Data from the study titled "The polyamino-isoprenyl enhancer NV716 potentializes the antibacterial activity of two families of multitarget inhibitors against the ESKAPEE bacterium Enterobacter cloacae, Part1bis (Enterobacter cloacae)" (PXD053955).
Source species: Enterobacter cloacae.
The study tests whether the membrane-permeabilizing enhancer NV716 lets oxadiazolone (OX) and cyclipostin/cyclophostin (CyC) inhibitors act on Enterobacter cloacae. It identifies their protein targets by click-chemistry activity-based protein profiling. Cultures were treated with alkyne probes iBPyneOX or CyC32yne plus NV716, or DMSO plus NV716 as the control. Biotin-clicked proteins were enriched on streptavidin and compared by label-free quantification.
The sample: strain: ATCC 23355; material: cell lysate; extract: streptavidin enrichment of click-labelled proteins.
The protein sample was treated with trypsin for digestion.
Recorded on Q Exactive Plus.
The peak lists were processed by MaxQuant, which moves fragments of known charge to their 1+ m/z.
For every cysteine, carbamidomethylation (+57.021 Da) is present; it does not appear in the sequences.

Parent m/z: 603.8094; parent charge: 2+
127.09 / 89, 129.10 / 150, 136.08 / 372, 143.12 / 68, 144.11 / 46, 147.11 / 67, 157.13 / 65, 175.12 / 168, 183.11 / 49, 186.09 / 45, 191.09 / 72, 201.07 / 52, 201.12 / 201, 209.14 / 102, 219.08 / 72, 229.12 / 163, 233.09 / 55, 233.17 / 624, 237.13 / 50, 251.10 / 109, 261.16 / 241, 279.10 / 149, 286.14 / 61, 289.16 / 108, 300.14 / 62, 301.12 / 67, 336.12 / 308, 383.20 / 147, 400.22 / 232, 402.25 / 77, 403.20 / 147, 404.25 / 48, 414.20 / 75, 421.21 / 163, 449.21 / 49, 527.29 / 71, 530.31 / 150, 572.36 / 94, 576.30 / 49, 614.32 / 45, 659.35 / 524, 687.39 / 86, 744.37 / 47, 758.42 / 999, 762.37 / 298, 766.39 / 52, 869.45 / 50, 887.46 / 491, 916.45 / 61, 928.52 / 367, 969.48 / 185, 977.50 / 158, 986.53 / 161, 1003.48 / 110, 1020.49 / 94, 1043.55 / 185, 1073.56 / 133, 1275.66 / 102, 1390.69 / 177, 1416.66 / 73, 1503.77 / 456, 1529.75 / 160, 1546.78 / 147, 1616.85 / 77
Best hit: YDGLVEQLGGR - 0.99
Modifications: none
Monoisotopic mass: 1205.6041 Da
Error: +0.2 ppm
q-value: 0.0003
Protein's organism: Enterobacter cloacae
Neutral mass: 1205.604 Da
Fragment annotation: 136.08 (imm Y), 175.12 (y1), 251.10 (a2), 279.10 (b2), 286.14 (int DGL), 289.16 (y3), 336.12 (b3), 402.25 (y4), 421.21 (a4), 449.21 (b4), 530.31 (y5), 659.35 (y6), 758.42 (y7), 928.52 (y9), 1043.55 (y10)